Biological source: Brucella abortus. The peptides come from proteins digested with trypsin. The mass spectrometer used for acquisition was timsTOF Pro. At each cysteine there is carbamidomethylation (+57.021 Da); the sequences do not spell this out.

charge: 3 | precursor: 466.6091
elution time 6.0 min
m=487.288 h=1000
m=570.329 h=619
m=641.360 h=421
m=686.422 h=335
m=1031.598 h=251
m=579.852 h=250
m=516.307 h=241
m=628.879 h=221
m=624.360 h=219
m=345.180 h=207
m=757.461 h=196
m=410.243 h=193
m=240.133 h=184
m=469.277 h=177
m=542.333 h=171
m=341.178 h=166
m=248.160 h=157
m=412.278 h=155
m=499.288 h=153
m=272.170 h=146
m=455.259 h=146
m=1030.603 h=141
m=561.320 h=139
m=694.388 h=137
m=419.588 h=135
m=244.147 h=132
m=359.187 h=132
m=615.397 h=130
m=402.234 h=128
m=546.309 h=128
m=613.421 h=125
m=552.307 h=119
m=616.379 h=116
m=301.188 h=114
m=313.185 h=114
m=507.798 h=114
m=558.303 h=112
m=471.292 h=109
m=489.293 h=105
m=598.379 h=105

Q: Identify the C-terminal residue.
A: K, lysine.

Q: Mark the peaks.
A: y2 248.160, y5 487.288, y5(2+) 244.147, y7 686.422, y8 757.461, y11 1030.603, y12(2+) 579.852, b3 240.133, b5 469.277, b6 570.329, b7 641.360, y3-H2O 301.188, b6-H2O 552.307, b8-H2O 694.388, a6 542.333, internal TTAA 345.180, internal KTTA 402.234, internal PKTTA 499.288

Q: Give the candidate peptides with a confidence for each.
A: AAPKTTAAAKPAATK
Est. probability: 99%

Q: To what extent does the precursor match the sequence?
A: That is an error of +1.2 ppm, since the calculated m/z is 466.6085.

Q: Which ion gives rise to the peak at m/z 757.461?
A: The signal at m/z 757.461 corresponds to y8, namely the last 8 residues (AAKPAATK), charge 1+.